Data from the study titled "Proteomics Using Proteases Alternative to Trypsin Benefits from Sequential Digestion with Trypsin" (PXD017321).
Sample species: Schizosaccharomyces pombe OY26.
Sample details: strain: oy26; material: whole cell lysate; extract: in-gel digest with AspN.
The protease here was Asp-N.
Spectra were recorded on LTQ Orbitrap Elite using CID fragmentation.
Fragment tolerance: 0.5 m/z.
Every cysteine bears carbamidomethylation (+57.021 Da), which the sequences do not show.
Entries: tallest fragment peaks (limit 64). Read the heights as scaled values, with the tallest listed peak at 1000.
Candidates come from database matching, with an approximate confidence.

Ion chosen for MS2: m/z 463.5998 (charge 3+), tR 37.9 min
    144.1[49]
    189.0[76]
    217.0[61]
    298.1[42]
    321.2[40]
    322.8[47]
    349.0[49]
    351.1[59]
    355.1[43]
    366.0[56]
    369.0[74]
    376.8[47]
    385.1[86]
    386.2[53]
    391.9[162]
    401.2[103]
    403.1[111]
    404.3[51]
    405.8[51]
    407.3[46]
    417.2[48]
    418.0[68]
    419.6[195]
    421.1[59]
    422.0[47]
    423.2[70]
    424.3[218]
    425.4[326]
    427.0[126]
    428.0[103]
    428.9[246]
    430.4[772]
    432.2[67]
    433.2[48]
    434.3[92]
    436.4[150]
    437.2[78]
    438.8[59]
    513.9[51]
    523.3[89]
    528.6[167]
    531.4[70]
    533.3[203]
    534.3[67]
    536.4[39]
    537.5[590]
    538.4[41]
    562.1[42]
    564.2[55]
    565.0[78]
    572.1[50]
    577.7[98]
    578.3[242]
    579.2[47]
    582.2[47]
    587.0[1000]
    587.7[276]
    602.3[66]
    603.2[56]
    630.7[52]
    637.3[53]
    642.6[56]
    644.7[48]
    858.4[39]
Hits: {"DTVSRVSLKQGAK": "almost certain, 99%"}
Calculated monoisotopic mass: 1387.7783 Da; Error: -0.5 ppm; Matched intensity: 35%; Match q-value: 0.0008; Observed mass: 1387.778 Da; Peptide ends: one end was not made by the enzyme; Order not shown by the fragments: S4-S7, K9-K13
Assignments:
m/z 531.4: y5
m/z 322.8: y6++
m/z 537.5: y10++
m/z 587.0: y11++
m/z 391.9: y11+++
m/z 425.4: y12+++
m/z 217.0: b2
m/z 858.4: b8
m/z 528.6: y10-H2O++
m/z 385.1: b4-H2O or y4-H2O
m/z 403.1: y4 or b4